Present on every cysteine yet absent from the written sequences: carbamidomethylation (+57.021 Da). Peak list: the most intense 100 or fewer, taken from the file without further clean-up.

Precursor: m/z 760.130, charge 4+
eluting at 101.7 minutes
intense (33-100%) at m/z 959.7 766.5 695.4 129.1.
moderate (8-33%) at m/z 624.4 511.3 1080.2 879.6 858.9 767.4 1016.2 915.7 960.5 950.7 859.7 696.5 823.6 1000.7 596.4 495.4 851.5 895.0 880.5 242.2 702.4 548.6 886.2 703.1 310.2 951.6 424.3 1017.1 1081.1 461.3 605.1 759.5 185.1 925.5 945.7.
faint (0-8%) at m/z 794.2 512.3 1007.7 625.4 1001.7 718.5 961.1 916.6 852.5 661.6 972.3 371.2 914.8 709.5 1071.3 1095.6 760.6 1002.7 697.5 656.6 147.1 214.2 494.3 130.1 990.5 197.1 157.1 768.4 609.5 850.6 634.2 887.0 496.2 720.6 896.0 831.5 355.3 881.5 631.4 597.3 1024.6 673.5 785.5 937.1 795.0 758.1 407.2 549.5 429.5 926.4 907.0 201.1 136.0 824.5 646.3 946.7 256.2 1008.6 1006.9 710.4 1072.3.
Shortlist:
#1 AMKPMSIVCNIGHFDSEIQIAALSNYK (0.99)
Molecular formula: C133H213N35O40S3
Calculated monoisotopic mass: 3036.4871 Da
Backbone bonds with an ion: 13 of 26
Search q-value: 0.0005
From protein: Adenosylhomocysteinase (ahcY, A0ABU5LNU6)
Residues: 331-357
Neutral mass: 3036.491 Da
Matched peaks: 959.7 is b(17)++; 766.5 is y(7); 695.4 is y(6); 129.1 is y(1)-H2O; 624.4 is y(5); 511.3 is y(4); 1080.2 is b(19)++; 879.6 is y(8); 767.4 is y(7) isotope; 1016.2 is b(18)++; 950.7 is b(17)-H2O++; 696.5 is y(6) isotope; 851.5 is b(15)++; 895.0 is b(16)++; 880.5 is y(8) isotope; 886.2 is b(16)-H2O++; 310.2 is y(2); 424.3 is y(3); 185.1 is b(2)-H2O; 512.3 is y(4) isotope; 1007.7 is y(9); 147.1 is y(1); 494.3 is y(4)-NH3; 407.2 is y(3)-NH3; 646.3 is b(6); 1008.6 is y(9) isotope

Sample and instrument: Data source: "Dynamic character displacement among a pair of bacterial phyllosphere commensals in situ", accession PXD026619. The study's record names Rhizobium sp. Leaf68 and Sphingomonas sp. Leaf257. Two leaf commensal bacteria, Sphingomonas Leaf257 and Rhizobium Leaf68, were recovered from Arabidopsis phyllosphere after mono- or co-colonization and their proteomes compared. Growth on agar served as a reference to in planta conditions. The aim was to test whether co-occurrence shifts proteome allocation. Protein digestion was performed with trypsin. Fragmentation by HCD; spectra measured on Orbitrap Fusion. Fragment m/z values are accurate only to about 0.5.